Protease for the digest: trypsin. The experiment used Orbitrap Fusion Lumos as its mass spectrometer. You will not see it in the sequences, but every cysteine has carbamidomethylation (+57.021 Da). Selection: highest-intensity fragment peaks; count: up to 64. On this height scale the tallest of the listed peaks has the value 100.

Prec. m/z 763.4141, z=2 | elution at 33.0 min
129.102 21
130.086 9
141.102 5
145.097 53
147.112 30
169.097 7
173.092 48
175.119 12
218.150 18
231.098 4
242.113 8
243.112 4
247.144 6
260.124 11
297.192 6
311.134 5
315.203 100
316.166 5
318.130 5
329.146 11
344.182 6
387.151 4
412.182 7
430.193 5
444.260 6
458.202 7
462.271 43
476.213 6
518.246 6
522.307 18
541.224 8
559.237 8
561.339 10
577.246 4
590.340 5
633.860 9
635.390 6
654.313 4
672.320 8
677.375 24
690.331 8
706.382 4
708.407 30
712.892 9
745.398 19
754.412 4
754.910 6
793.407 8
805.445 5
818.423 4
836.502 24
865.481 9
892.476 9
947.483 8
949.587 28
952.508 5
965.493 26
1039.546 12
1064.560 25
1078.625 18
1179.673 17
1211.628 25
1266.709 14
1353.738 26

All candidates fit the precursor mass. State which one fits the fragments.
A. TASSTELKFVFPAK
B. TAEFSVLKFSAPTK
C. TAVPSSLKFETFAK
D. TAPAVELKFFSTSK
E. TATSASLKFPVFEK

Answer: A

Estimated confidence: near certain, 99%
Ions assigned:
129.10 y_1-18
130.09 y_1-17
141.10 internal-PA-28
145.10 a_2
147.11 y_1
169.10 internal-PA
173.09 b_2
218.15 y_2
231.10 internal-TE
242.11 b_3-18
247.14 internal-FV
260.12 b_3
297.19 y_3-18
315.20 y_3
316.17 internal-FPA
318.13 internal-STE
329.15 b_4-18
344.18 internal-TEL
430.19 b_5-18
444.26 y_4-18
462.27 y_4
522.31 internal-KFVF
559.24 b_6-18
561.34 y_5
577.25 b_6
590.34 y_10^2
633.86 y_11^2
672.32 b_7-18
677.38 y_12^2
690.33 b_7
708.41 y_6
712.89 y_13^2
754.41 precursor-18^2
754.91 precursor-17^2
818.42 b_8
836.50 y_7
947.48 b_9-18
949.59 y_8
965.49 b_9
1064.56 b_10
1078.63 y_9
1179.67 y_10
1211.63 b_11
1266.71 y_11
1353.74 y_12